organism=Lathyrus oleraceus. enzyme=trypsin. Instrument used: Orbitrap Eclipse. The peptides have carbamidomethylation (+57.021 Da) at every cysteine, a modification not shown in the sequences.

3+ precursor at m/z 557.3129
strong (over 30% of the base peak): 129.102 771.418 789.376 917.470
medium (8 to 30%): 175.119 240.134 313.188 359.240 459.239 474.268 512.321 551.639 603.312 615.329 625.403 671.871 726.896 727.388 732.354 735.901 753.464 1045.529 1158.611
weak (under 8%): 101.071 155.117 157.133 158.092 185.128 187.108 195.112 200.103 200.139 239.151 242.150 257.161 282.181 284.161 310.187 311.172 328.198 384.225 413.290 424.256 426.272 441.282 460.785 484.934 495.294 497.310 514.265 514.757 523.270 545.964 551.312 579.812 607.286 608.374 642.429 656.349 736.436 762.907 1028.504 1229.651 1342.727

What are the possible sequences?
KAQLALQKGEEDLAR (99%)

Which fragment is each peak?
789.376	y7
917.470	y8
771.418	y14++
551.639	precursor-NH3+++
615.329	y11++
727.388	y13-NH3++
359.240	y3
625.403	b6
671.871	y12++
732.354	y6
459.239	y8++
603.312	y5
735.901	y13++
512.321	b5
175.119	y1
753.464	b7
313.188	int AQL
474.268	y4
726.896	y13-H2O++
1045.529	y9
1158.611	y10
1229.651	y11
579.812	y10++
514.757	y9-NH3++
514.265	y9-H2O++
242.150	int QL
384.225	int AQLA
736.436	b7-NH3
441.282	b4
495.294	b5-NH3
200.103	int AQ
762.907	y14-NH3++
311.172	b3-NH3
1028.504	y9-NH3
656.349	b12++
424.256	b4-NH3
328.198	b3
551.312	precursor-H2O+++
101.071	Imm-Q
426.272	int QLAL
310.187	b3-H2O
257.161	int QK
460.785	b9-H2O++
523.270	y9++
608.374	b6-NH3
157.133	int LA-CO
158.092	y1-NH3
413.290	a4
200.139	b2
185.128	int LA
1342.727	y12

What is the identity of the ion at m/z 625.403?
The peak at m/z 625.403 is assigned to b6, which represents the first 6 residues (KAQLAL), charge 1+.

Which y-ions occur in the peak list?
y1, y3, y4, y5, y6, y7, y8, y9, y10, y11, y12, y13 and y14.

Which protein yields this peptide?
Membrane-associated protein VIPP1, chloroplastic (VIPP1, Q03943, Pisum sativum), residues 134 to 148.